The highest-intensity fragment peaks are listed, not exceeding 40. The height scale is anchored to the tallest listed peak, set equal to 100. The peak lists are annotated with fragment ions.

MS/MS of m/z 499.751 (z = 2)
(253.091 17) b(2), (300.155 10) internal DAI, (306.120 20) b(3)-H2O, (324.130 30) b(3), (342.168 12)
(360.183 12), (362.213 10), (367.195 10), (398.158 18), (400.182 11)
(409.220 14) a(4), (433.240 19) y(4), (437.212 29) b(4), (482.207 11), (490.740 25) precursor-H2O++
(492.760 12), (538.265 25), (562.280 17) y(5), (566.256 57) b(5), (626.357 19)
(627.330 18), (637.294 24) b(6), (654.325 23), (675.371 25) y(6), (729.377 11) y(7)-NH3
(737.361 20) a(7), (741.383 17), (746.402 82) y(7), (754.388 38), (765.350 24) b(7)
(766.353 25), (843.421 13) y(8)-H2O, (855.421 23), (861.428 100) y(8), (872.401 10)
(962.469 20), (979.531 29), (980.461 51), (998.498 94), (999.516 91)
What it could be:
1. HDAIEAQSK [0.99]
Chemical formula: C41H67N13O16
Calculated monoisotopic mass: 997.4829 Da
Intensity explained: 48%
Stretches of unproven order: S8-K9

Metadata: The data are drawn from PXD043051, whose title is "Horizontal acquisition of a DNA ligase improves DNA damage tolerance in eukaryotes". The specimen is from Adineta vaga. Experimental condition: material: whole animal soluble protein extract. The peptides come from proteins digested with trypsin. Data acquired on timsTOF Pro.